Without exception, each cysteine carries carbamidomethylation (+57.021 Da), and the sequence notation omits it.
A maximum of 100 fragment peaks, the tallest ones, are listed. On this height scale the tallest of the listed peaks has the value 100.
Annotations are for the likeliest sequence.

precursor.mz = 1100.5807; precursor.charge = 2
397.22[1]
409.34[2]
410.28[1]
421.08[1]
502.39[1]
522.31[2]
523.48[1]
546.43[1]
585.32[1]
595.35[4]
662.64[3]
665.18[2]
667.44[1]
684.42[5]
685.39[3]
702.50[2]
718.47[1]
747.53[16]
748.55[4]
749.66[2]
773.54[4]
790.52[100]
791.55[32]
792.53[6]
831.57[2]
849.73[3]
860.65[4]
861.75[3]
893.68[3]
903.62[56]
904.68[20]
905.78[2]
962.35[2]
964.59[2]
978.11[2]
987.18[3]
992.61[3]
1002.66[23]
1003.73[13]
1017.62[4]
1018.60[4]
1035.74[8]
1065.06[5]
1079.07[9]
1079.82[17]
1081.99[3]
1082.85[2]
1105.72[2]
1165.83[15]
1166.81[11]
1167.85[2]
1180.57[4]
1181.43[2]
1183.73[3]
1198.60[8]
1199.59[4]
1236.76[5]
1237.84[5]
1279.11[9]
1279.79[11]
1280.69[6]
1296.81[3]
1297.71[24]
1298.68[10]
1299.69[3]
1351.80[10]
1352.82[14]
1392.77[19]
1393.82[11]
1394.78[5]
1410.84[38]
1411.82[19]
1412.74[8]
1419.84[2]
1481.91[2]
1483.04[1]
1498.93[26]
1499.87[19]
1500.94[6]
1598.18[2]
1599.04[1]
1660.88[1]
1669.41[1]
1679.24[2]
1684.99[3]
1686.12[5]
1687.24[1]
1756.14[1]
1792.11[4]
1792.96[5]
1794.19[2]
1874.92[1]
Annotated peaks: none
Suggested sequence: unknown

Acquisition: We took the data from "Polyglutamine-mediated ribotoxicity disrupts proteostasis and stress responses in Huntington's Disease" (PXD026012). Organisms in this study: Homo sapiens and Mus musculus. Recorded for this sample: method: CID, ion trap MS/MS peak list (MaxQuant). The peptides result from digestion with trypsin. Fragment masses are of low resolution, good to about 0.5 m/z.